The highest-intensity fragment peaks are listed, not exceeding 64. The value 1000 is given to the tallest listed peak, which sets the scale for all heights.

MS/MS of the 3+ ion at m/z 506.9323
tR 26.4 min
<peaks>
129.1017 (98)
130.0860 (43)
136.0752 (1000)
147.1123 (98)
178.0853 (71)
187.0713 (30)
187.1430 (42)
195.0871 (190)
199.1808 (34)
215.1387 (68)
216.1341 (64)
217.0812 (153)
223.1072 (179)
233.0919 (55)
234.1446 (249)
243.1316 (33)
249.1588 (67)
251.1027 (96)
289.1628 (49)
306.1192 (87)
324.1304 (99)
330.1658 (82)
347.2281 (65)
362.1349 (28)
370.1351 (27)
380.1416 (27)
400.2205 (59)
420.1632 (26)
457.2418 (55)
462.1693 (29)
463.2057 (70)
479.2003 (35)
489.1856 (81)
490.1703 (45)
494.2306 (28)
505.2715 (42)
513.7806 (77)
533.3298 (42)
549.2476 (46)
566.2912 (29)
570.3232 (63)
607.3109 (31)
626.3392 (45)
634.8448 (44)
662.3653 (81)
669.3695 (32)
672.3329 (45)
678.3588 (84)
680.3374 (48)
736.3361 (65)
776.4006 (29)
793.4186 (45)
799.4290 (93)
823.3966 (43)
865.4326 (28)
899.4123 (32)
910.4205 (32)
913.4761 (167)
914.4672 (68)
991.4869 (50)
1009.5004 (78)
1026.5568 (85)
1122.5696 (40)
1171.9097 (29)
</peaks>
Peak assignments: imm(Y) = 136.0752, y(2) = 234.1446, a(2) = 223.1072, y(8) = 913.4761, internal-SE = 217.0812, y(1)-H2O = 129.1017, y(1) = 147.1123, b(2) = 251.1027, y(7) = 799.4290, y(9) = 1026.5568, y(12)^2+ = 678.3588, internal-SEI = 330.1658, y(6) = 662.3653, y(9)^2+ = 513.7806, y(4)-NH3^2+ = 215.1387, y(3) = 347.2281, y(2)-H2O = 216.1341, y(10)^2+ = 570.3232, y(7)^2+ = 400.2205, b(2)-H2O = 233.0919, y(8)^2+ = 457.2418, y(11)-NH3^2+ = 626.3392, y(11)^2+ = 634.8448, y(1)-NH3 = 130.0860, y(5) = 533.3298, y(9)-NH3^2+ = 505.2715, internal-EI = 243.1316, b(3)-H2O = 362.1349, b(3) = 380.1416
Suggested sequence: YSEIINHESVISK
Probability: 0.99
PTMs: none
Formula: C67H107N17O23
Monoisotopic mass: 1517.7726 Da
Precursor mass error: +1.6 ppm
Matched intensity: 65%
Backbone bonds with an ion: 11 of 12
Protein: E3 ubiquitin-protein ligase BRE1 (BRE1, Q07457)
Location: 463-475
Precursor neutral mass: 1517.775 Da

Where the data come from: The specimen is from Saccharomyces cerevisiae. Experimental condition: method: Orbitrap Fusion Lumos, C-terminal FLAG tag dataset. The proteins underwent trypsin digestion.